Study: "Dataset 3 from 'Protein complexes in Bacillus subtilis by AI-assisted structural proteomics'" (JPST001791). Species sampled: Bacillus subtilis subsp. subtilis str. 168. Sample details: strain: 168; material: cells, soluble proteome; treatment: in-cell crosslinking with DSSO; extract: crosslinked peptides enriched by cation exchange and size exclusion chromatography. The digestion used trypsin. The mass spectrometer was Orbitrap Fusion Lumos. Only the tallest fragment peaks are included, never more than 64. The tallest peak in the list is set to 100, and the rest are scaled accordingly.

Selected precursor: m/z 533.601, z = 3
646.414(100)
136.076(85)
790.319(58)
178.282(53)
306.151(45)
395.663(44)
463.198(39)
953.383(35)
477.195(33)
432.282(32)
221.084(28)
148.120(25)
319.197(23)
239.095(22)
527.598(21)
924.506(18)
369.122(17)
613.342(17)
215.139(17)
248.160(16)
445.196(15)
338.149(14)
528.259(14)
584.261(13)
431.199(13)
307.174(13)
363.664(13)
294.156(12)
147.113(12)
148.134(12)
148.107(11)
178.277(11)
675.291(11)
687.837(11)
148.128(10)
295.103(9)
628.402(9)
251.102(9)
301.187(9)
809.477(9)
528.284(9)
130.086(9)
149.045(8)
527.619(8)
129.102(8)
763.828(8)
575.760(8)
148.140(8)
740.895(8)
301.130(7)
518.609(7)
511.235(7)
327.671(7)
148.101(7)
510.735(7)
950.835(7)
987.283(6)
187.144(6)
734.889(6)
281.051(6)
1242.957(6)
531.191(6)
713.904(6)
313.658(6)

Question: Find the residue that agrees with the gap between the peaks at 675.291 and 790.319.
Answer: Gap 115.028: aspartate (D), residue mass 115.027.

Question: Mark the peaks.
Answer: 129.102 -> a2 | 130.086 -> y1-NH3 | 136.076 -> Y immonium | 147.113 -> y1 | 187.144 -> int. LT-CO | 215.139 -> int. LT | 248.160 -> y2 | 294.156 -> b3 | 301.130 -> int. HY | 301.187 -> y3-H2O | 319.197 -> y3 | 338.149 -> b6++ | 395.663 -> b7++ | 432.282 -> y4 | 477.195 -> b8++ | 527.598 -> precursor-H2O+++ | 528.259 -> b5 | 584.261 -> b10++ | 628.402 -> y6-H2O | 646.414 -> y6 | 675.291 -> b6 | 790.319 -> b7 | 809.477 -> y7 | 924.506 -> y8 | 953.383 -> b8

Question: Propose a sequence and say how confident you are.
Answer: GVHYAM[+15.9949]DYLTLATK
Probability correct: 99%

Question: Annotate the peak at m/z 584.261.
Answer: That peak, m/z 584.261, is b10++: the first 10 residues (GVHYAMDYLT), charge 2+.

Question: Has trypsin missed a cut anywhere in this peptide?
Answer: There are none.